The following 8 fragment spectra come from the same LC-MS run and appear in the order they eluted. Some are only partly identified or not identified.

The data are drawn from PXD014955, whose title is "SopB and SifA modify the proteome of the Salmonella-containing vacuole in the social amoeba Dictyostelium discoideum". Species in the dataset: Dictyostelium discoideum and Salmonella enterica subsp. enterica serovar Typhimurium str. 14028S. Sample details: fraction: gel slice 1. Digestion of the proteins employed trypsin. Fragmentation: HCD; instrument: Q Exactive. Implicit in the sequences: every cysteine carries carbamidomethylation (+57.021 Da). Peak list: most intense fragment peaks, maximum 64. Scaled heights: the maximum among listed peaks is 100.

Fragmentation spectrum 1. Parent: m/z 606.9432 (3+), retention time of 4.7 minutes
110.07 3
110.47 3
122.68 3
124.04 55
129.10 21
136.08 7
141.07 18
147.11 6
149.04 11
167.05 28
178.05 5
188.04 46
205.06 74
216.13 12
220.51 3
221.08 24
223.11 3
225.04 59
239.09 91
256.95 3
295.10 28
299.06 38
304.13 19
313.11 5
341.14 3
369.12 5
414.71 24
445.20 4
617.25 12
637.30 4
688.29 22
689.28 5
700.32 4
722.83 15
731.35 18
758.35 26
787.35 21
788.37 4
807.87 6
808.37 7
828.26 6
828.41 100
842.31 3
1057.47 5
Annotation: 147.11 y1 +K, 731.35 y6, 828.41 y7 +P, 414.71 y7 2+, 1057.47 y9 +ND, 722.83 y13 2+, 758.35 y14 2+ +A, 807.87 y15 2+ +V, 205.06 b2 +GM[+15.9949], 304.13 b3 +V, 129.10 y1-H2O, 141.07 b2-CH4SO, 445.20 int. DSKN, 808.37 y15 2+ M+1
Possible sequences:
1. GM[+15.9949]VAGDSKNDPPQETEK (prob. 0.90)
Mods: oxidation on M2
Matched intensity: 40%

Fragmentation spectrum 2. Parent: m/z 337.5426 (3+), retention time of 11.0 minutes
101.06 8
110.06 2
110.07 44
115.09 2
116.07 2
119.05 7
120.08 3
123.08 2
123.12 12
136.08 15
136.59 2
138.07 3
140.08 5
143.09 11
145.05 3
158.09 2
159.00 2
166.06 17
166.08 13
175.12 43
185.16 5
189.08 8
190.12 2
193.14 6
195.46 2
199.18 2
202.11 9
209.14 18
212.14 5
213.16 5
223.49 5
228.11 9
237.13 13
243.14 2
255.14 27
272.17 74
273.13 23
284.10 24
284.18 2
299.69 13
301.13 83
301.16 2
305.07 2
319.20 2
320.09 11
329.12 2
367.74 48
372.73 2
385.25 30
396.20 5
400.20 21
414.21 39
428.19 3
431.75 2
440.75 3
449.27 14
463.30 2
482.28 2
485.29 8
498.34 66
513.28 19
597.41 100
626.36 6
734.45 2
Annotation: 175.12 y1 +R, 272.17 y2 +P, 136.59 y2 2+, 385.25 y3 +L, 498.34 y4 +I, 597.41 y5 +V, 367.74 y6 2+ +H, 449.27 y7 2+ +Y, 414.21 b3 +LYH, 513.28 b4 +V, 626.36 b5 +I, 158.09 y1-NH3, 255.14 y2-NH3, 440.75 y7-NH3 2+, 396.20 b3-H2O, 485.29 a4, 185.16 int. VI-CO, 209.14 int. HV-CO, 213.16 int. VI, 237.13 int. HV, 273.13 int. YH-CO, 301.13 int. YH, 400.20 int. YHV, 463.30 int. HVIL, 110.07 H immonium, 136.08 Y immonium
Possible sequences:
1. LYHVILPR (prob. 0.99)
Mods: none
Matched intensity: 77%

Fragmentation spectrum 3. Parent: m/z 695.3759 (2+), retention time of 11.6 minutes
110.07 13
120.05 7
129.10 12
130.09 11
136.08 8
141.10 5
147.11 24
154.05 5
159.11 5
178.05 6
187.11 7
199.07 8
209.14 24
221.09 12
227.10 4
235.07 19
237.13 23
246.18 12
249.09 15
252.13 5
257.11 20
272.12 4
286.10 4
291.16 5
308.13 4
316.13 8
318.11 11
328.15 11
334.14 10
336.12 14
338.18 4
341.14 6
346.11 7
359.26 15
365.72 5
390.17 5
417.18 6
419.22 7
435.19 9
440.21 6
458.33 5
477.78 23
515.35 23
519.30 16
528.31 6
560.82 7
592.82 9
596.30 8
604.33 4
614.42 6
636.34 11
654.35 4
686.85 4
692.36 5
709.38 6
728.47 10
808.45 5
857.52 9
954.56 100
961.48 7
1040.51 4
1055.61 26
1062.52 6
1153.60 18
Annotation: 147.11 y1 +K, 246.18 y2 +V, 359.26 y3 +L, 458.33 y4 +V, 515.35 y5 +G, 614.42 y6 +V, 728.47 y7 +N, 954.56 y9 +PE, 477.78 y9 2+, 1055.61 y10 +T, 528.31 y10 2+, 187.11 b2 +VS, 334.14 b3 +M[+15.9949], 435.19 b4 +T, 129.10 y1-H2O, 130.09 y1-NH3, 519.30 y10-H2O 2+, 592.82 y11-H2O 2+, 636.34 y12-H2O 2+, 316.13 b3-H2O, 417.18 b4-H2O, 159.11 a2, 221.09 int. M[+15.9949]T-CO, 227.10 int. PE, 235.07 int. SM[+15.9949], 249.09 int. M[+15.9949]T, 318.11 int. SM[+15.9949]T-H2O, 328.15 int. TPE, 336.12 int. SM[+15.9949]T, 341.14 int. PEN, 440.21 int. PENV, 596.30 int. PENVGV
Possible sequences:
1. VSM[+15.9949]TPENVGVLVK at M+1 (prob. 0.90)
Mods: oxidation on M3
Matched intensity: 65%

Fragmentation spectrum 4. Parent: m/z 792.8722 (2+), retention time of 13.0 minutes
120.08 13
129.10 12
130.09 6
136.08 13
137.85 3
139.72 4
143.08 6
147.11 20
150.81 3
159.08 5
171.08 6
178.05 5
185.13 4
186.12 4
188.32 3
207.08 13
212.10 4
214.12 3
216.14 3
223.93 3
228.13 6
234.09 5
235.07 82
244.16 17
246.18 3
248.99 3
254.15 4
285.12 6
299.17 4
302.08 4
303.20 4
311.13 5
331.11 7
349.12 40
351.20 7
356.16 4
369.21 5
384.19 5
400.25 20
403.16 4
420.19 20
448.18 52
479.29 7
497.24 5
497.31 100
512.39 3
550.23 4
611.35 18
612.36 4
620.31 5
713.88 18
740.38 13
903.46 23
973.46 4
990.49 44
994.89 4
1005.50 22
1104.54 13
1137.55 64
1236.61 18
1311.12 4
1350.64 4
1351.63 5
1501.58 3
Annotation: 147.11 y1 +K, 246.18 y2 +V, 303.20 y3 +G, 400.25 y4 +P, 497.31 y5 +P, 611.35 y6 +N, 740.38 y7 +E, 903.46 y8 +Y, 990.49 y9 +S, 1137.55 y10 +F, 1236.61 y11 +V, 235.07 b2 +M[+15.9949]S, 349.12 b3 +N, 448.18 b4 +V, 129.10 y1-H2O, 130.09 y1-NH3, 973.46 y9-NH3, 171.08 b2-CH4SO, 285.12 b3-CH4SO, 331.11 b3-H2O, 384.19 b4-CH4SO, 207.08 a2, 420.19 a4, 186.12 int. NV-CO, 212.10 int. NP, 214.12 int. NV, 254.15 int. PGV, 351.20 int. PPGV, 497.24 int. VFSY, 120.08 F immonium, 136.08 Y immonium
Possible sequences:
1. M[+15.9949]SNVFSYENPPGVK (prob. 0.99)
Mods: oxidation on M1
Matched intensity: 77%

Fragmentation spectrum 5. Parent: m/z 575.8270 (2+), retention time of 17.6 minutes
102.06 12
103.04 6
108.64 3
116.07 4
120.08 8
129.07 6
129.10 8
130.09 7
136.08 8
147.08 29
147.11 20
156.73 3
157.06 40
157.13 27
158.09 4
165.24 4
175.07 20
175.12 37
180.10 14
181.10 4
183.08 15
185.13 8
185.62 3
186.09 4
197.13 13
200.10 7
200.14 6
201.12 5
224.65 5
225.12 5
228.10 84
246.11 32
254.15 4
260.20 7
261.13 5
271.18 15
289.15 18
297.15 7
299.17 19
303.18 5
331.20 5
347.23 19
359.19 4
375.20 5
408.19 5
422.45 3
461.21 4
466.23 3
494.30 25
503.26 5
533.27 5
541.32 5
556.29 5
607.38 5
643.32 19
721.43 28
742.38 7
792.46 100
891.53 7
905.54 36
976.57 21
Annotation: 147.11 y1 +K, 260.20 y2 +I, 347.23 y3 +S, 494.30 y4 +F, 607.38 y5 +L, 721.43 y6 +N, 792.46 y7 +A, 905.54 y8 +I, 976.57 y9 +A, 175.07 b2 +SS, 246.11 b3 +A, 359.19 b4 +I, 129.10 y1-H2O, 130.09 y1-NH3, 157.06 b2-H2O, 228.10 b3-H2O, 147.08 a2, 331.20 a4, 157.13 int. AI-CO, 158.09 int. AN-CO, 185.13 int. AI, 186.09 int. AN, 201.12 int. SI, 299.17 int. IAN, 375.20 int. NLF, 120.08 F immonium
Possible sequences:
1. SSAIANLFSIK (prob. 0.99)
Mods: none
Matched intensity: 67%

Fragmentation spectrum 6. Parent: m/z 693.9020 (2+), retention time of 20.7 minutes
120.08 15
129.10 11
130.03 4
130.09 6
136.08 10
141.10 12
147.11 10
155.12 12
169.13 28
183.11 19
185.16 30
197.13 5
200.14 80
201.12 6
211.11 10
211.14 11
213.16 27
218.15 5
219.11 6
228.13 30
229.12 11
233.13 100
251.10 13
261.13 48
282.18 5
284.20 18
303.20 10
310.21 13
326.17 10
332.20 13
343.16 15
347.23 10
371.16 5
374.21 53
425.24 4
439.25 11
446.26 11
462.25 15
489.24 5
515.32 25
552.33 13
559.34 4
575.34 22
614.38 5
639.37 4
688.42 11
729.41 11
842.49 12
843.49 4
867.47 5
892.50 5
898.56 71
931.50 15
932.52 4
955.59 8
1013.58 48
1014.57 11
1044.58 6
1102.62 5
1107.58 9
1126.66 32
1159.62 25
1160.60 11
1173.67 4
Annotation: 147.11 y1 +K, 347.23 y3 +SL, 462.25 y4 +D, 575.34 y5 +L, 688.42 y6 +I, 898.56 y8 +PL, 1013.58 y9 +D, 1126.66 y10 +L, 261.13 b2 +M[+15.9949]L, 374.21 b3 +L, 489.24 b4 +D, 129.10 y1-H2O, 130.09 y1-NH3, 197.13 b2-CH4SO, 310.21 b3-CH4SO, 425.24 b4-CH4SO, 233.13 a2, 326.17 int. LDP, 439.25 int. LLDP, 552.33 int. PLILD, 639.37 int. PLILDS
Possible sequences:
1. M[+15.9949]LLDPLILDSLK (prob. 0.50)
2. M[+15.9949]LIDPLILDSLK (prob. 0.50)
I/L variants: identical fragment masses.
Likely interfering peptide: VIAFLLDVPTVAK, charge 2, m/z 693.42; its peaks: 213.16 b2, 218.15 y2, 284.20 b3, 515.32 y5, 614.38 y6, 729.41 y7, 842.49 y8

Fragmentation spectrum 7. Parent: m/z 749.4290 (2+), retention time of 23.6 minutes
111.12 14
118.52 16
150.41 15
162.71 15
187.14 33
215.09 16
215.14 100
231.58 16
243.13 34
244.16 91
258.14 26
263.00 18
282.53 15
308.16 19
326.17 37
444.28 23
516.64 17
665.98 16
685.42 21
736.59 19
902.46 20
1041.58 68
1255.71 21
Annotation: 244.16 y2 +PK, 444.28 y4 +SL, 685.42 y6 +LQ, 1041.58 y9 +DQI, 1255.71 y11 +TI, 243.13 b2 +EL, 326.17 b3-H2O, 215.14 a2
Possible sequences:
1. ELTIDQILQSLPK (prob. 0.90)
Mods: none
Matched intensity: 59%

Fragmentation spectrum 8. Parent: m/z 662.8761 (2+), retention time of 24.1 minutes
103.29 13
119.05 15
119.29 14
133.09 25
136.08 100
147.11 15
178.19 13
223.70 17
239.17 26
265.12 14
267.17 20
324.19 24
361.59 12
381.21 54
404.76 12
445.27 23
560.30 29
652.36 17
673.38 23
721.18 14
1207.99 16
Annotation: 147.11 y1 +K, 445.27 y4 +NAI, 560.30 y5 +D, 673.38 y6 +I, 652.36 b6
Possible sequences:
1. [-17.0265]-QILSNLIDNAIK (prob. 0.90)
Mods: cyclisation to pyroglutamate on the N-terminus
Matched intensity: 22%